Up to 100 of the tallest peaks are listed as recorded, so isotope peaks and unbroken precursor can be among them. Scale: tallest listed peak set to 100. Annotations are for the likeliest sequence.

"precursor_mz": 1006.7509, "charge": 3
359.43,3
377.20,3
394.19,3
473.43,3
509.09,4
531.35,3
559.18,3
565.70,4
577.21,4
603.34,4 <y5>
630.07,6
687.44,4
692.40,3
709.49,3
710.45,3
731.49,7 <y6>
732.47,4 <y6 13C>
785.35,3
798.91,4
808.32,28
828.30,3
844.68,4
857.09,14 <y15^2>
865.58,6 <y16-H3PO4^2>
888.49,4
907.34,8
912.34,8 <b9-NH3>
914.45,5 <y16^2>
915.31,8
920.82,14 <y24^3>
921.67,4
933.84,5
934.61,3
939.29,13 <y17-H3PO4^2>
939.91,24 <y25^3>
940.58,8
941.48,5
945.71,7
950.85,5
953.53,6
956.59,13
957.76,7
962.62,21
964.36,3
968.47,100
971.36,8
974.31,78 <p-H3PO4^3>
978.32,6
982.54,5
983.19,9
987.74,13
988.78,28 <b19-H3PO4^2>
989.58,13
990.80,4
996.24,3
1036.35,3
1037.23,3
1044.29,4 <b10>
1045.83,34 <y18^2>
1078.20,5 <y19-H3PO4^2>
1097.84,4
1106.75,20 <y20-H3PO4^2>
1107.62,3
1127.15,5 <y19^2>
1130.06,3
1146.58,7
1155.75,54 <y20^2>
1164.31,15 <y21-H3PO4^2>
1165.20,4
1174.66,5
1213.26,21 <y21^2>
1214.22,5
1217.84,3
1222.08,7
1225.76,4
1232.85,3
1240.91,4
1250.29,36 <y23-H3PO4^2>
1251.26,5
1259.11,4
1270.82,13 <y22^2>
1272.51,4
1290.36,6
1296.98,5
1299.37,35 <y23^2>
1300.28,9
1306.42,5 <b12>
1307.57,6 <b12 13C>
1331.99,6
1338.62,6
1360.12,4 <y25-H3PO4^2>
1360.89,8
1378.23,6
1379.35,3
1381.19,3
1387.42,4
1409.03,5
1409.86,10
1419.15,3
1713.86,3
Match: SNGYGDDGYDFDGS(ph)DDEIATLKVEEVK, probability 0.99
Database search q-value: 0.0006
Measured neutral mass: 3017.231 Da
Order not shown by the fragments: S1-N2, G13-L21, V23-K27

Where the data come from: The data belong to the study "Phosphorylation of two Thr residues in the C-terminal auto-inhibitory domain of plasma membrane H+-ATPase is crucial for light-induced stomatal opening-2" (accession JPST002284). The sample material stems from Arabidopsis thaliana. Phosphoproteome analysis of Arabidopsis guard cell protoplasts from wild type and phot1-5 phot2-1 mutant, kept under red light with or without a blue light pulse. The aim is to find which H+-ATPase sites are phosphorylated in response to blue light in a phototropin-dependent way. Sample conditions: material: guard cell protoplasts; extract: phosphopeptide enrichment (HAMMOC titania). Proteins were subjected to digestion with trypsin. MS/MS acquired on LTQ Orbitrap. Expect fragment mass errors of up to 0.5 m/z.